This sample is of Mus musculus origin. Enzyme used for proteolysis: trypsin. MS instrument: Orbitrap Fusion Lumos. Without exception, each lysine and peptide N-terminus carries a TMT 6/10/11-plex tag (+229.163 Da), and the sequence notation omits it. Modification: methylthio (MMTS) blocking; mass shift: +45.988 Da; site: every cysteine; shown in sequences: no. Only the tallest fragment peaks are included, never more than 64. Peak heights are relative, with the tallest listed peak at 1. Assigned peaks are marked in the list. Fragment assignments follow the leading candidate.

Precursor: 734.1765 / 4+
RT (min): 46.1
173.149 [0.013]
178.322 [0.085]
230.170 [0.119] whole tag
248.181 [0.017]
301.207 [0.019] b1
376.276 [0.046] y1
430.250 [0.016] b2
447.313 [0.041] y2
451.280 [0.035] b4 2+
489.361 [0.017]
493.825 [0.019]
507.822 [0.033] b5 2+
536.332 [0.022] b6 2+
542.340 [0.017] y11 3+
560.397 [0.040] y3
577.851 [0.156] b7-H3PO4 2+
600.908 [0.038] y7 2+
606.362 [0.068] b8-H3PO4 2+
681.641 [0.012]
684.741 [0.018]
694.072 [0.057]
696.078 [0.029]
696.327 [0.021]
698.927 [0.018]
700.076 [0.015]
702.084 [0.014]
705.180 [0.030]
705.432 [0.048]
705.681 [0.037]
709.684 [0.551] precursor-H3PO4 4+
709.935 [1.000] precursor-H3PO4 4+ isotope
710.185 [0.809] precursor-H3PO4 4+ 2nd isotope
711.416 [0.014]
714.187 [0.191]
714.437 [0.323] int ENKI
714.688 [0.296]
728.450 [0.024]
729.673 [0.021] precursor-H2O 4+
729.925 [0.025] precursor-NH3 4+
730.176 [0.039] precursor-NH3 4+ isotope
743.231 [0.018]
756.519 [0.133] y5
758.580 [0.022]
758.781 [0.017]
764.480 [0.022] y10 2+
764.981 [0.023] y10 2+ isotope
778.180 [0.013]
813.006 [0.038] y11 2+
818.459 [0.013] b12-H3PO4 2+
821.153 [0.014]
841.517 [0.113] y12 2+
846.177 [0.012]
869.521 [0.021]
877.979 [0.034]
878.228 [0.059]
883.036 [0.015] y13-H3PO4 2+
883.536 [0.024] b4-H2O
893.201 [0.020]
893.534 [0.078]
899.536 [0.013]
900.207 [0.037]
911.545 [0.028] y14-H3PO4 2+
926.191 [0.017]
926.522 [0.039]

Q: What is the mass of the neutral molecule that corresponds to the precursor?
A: It comes to 2932.677 Da, via (m/z − 1.00728) × 4.

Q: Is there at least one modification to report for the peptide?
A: Yes, it carries phosphorylation on T7.

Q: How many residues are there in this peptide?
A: The peptide has 19 residues.

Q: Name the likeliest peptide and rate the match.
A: AENKIGT(ph)GPPTESKPVIAK
Estimated probability: 99%

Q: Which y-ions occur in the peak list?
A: y1, y2, y3, y5, y7, y10, y11 and y12.

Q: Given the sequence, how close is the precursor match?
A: The deviation from the calculated m/z of 734.1775 is -1.4 ppm.

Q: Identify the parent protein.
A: Titin (Ttn, A2ASS6), residues 20161 to 20179.